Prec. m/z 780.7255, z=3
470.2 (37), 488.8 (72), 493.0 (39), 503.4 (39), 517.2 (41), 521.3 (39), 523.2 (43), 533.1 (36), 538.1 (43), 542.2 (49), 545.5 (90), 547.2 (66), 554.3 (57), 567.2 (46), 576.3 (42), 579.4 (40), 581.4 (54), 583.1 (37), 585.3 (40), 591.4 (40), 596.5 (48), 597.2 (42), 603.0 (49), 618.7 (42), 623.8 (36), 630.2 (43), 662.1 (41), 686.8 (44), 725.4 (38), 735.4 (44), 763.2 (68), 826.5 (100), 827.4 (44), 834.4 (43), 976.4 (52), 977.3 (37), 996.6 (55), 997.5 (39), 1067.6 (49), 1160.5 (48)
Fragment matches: {"y5": 596.5, "y6 +E": 725.4, "y7 +T": 826.5, "y9 +AV": 996.6, "y10 +A": 1067.6, "y13++ +AAL": 662.1, "y7 isotope": 827.4, "y9 isotope": 997.5}
Peptide: IAPDLTDYEAALAAVTEANYTK
Conf.: fairly confident, 90%
Elemental formula: C104H162N24O37
Theoretical neutral mass: 2339.1533 Da
Precursor error: +0.6 ppm
Bonds covered: 6 of 21
Observed mass: 2339.155 Da
Residues whose order the peaks leave open: I1-E9, A10-L12, A14-V15, A18-K22

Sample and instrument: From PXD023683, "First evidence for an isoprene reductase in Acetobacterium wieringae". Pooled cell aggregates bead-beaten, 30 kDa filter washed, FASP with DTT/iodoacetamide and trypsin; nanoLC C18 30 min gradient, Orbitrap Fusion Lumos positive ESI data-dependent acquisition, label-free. Conditions of this sample: organism: enrichment culture (Acetobacterium wieringae and Comamonas sp.); material: cells; medium: H2/bicarbonate minimal medium; treatment: isoprene; time: 10 days. Digestion: trypsin. Precursors were fragmented using HCD; instrument: Orbitrap Fusion Lumos. Expect fragment mass errors of up to 0.5 m/z.